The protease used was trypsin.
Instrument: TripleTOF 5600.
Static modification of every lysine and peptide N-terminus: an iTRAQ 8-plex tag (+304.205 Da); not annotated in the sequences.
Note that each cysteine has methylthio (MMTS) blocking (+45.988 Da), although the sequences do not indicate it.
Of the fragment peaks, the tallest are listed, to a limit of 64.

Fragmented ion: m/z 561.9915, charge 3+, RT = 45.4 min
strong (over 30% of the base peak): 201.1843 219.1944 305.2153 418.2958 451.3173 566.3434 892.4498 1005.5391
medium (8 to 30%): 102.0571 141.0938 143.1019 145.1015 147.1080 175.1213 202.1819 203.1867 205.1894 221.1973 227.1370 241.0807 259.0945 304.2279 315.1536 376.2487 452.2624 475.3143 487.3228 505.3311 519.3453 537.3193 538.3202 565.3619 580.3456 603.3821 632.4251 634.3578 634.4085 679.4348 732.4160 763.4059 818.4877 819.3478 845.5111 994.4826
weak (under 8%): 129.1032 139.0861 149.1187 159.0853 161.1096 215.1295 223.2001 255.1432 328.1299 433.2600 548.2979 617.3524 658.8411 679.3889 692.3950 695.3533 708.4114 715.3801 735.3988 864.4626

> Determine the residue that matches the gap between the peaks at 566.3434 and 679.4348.
They sit 113.0914 apart, and that matches leucine or isoleucine (L/I) (residue mass 113.0841).

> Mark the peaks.
m/z 451.32: y1 +K
m/z 566.34: y2 +D
m/z 679.43: y3 +L
m/z 418.30: b1 +L
m/z 505.33: b2 +S
m/z 763.41: b4 +EE
m/z 892.45: b5 +E
m/z 1005.54: b6 +L
m/z 487.32: b2-H2O
m/z 864.46: a5

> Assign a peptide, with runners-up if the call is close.
LSEEELLDK, secure, 99%

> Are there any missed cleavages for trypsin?
Count: 0.

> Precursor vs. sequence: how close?
Theoretical m/z 561.9923; mass error -1.5 ppm.